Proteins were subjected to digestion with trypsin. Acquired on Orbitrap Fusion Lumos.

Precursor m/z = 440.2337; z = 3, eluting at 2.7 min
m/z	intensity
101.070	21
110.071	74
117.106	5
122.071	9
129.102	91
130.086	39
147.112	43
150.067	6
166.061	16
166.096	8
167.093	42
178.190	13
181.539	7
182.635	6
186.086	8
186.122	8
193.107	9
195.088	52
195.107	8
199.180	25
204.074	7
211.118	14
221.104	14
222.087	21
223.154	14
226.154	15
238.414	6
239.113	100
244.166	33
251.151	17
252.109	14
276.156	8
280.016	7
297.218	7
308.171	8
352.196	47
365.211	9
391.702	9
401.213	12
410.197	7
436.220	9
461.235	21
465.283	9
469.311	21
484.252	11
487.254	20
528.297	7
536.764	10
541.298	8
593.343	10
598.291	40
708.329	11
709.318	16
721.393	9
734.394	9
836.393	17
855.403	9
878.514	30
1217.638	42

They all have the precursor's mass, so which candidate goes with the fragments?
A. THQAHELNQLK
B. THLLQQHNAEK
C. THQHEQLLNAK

Select B (THLLQQHNAEK).

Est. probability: 99%
Annotation:
imm. Q	101.070
imm. H	110.071
y(1)-H2O	129.102
y(1)-NH3	130.086
y(1)	147.112
internal NA	186.086
a(2)	211.118
b(2)-H2O	221.104
internal HL-CO	223.154
b(2)	239.113
internal HL	251.151
internal HN	252.109
y(2)	276.156
b(3)	352.196
y(4)	461.235
b(4)	465.283
y(8)++	484.252
b(5)	593.343
y(5)	598.291
y(6)-H2O	708.329
y(6)-NH3	709.318
b(6)	721.393
y(7)-H2O	836.393
y(10)	1217.638